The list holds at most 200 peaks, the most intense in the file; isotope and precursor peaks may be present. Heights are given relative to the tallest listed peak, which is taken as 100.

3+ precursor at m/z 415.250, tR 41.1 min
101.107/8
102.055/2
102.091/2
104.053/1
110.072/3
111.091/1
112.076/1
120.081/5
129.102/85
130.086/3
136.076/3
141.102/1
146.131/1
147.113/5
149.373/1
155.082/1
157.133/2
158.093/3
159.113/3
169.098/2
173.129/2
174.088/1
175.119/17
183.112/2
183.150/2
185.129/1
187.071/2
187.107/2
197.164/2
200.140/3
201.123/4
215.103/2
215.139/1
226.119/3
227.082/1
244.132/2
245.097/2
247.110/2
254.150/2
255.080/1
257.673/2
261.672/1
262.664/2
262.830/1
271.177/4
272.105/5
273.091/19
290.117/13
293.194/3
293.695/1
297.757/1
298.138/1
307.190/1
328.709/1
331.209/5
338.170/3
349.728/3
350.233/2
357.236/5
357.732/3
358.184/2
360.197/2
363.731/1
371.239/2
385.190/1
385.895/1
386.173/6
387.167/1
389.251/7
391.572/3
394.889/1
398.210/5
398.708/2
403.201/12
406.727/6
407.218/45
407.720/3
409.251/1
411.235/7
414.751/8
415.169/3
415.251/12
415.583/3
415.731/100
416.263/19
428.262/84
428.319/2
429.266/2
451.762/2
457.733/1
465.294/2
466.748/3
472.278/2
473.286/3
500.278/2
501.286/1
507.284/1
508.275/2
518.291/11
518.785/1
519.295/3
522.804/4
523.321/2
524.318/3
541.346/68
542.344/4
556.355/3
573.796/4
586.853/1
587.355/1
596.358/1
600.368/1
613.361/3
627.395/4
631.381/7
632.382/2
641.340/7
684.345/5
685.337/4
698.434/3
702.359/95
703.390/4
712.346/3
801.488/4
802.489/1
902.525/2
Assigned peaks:
y1: 175.12
y3: 389.25
y4: 518.29
y5: 631.38
y7: 801.49
y8(2+): 465.29
y9(2+): 522.80
y10(2+): 586.85
y10(3+): 391.57
b2: 200.14
b6: 613.36
b6(2+): 307.19
b7(2+): 363.73
y1-17: 158.09
y2-17: 271.18
y3-18: 371.24
y4-18: 500.28
b2-17: 183.11
b3-17: 298.14
b5-18: 524.32
b5-18(2+): 262.66
precursor-18(3+): 409.25
precursor(3+): 415.25
imm(K): 101.11
imm(E): 102.06
precursor(3+) isotope: 415.58
y4 isotope: 519.30
y10(2+) isotope: 587.36
y5 isotope: 632.38
y7 isotope: 802.49
Leading candidate: AKDKVALETLR [90%]
Elemental formula: C54H98N16O17 | Share of listed intensity explained: 13% | Bond coverage: 8 of 10 | Observed mass: 1242.728 Da | Residues whose order the peaks leave open: V5-A6, T9-L10

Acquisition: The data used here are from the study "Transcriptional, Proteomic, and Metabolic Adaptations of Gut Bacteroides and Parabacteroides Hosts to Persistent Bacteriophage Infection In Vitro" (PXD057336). Digestion protease: trypsin. How were the spectra acquired? On Orbitrap Exploris 480, using HCD.